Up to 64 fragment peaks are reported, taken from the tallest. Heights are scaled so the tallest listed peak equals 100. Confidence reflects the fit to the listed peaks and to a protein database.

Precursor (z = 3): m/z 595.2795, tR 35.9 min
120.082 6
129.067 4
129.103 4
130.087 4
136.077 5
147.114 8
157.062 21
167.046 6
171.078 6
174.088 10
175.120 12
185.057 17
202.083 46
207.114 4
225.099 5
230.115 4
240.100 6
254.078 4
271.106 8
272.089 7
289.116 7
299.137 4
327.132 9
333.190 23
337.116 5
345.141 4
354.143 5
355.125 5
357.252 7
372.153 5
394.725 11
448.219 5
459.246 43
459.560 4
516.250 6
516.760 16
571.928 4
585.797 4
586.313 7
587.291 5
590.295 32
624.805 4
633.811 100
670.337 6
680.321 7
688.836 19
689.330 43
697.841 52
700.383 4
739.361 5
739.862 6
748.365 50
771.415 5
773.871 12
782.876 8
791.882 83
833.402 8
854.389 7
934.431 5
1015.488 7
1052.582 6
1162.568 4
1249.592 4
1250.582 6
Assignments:
120.08  immonium F
174.09  a2
175.12  y1
185.06  b2-NH3
202.08  b2
230.12  internal TQ
271.11  b3-H2O
272.09  b3-NH3
289.12  b3
333.19  y3
372.15  b4-H2O
394.73  y7 2+
448.22  y4
459.25  y8 2+
516.76  y9 2+
586.31  y5-H2O
587.29  y5-NH3
590.30  y10 2+
624.81  y11-H2O 2+
633.81  y11 2+
688.84  y12-H2O 2+
689.33  y12-NH3 2+
697.84  y12 2+
700.38  y6-NH3
739.36  y13-H2O 2+
739.86  y13-H2O 2+ 13C
748.37  y13 2+
771.42  y7-NH3
782.88  y14-H2O 2+
791.88  y14 2+
1015.49  y9-NH3
1249.59  y11-NH3
Match: SNSTQSFDEALRDASR
Posterior probability: 0.99
Molecular formula: C71H114N24O30
Calculated mass: 1782.8133 Da
Mass error: +1.9 ppm
Share of listed intensity explained: 77%
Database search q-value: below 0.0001

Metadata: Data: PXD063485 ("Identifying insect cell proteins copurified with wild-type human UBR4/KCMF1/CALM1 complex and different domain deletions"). Derived from Trichoplusia ni. Experimental condition: strain: High Five cells; material: purified recombinant human UBR4/KCMF1/CALM1 complex with copurified insect proteins; extract: HisTrap affinity and size-exclusion purification. Digestion enzyme: trypsin. The spectra come from Orbitrap Exploris 480, and fragmentation was by HCD.